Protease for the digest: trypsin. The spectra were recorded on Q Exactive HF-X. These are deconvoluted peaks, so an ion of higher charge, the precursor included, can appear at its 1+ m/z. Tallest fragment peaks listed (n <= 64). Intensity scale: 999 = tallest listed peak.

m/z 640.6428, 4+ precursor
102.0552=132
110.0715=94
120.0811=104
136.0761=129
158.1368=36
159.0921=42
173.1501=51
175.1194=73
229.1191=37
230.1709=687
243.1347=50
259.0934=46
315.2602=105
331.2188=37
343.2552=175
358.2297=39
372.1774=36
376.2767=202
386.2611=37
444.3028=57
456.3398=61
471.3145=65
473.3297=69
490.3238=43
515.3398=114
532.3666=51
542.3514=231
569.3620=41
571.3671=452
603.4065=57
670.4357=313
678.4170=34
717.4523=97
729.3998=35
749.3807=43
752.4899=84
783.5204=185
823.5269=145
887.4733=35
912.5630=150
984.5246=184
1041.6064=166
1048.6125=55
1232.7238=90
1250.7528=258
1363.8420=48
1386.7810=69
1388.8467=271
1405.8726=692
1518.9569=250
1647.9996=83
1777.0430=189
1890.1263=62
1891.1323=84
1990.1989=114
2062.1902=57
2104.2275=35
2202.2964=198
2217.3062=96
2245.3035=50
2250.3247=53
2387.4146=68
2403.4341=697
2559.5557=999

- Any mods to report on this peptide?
  Yes, as follows: a TMT 6/10/11-plex tag on the N-terminus, a TMT 6/10/11-plex tag on K10 and a TMT 6/10/11-plex tag on K16.

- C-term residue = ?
  K, lysine.

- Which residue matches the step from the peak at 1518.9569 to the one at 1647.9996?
  It works out to 129.0427, which fits glutamate (E) (residue mass 129.0426).

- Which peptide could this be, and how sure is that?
  [+229.1629]-ILDVLEEIPK[+229.1629]NAAYRK[+229.1629]
Assignment confidence: very strong

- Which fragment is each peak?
  102.0552: Imm-E
136.0761: Imm-Y
230.1709: whole tag
315.2602: a1
343.2552: b1
372.1774: int. LEE
376.2767: y1
456.3398: b2
569.3620: int. PK[+229.1629]N
571.3671: b3
670.4357: b4
678.4170: y3-17
783.5204: b5
912.5630: b6
1041.6064: b7
1388.8467: y8-17
1405.8726: y8
1518.9569: y9
1647.9996: y10
1777.0430: y11
1890.1263: y12
1891.1323: y12+i
2104.2275: y14
2217.3062: y15
2559.5557: parent

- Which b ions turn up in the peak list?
  b1, b2, b3, b4, b5, b6 and b7.

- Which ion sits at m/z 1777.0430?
  m/z 1777.0430 = y11; the last 11 residues (EEIPKNAAYRK), charge 1+.

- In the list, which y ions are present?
  y1, y8, y9, y10, y11, y12, y14 and y15.

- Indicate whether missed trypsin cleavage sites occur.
  No cut occurred after K10 and R15, so the count is 2.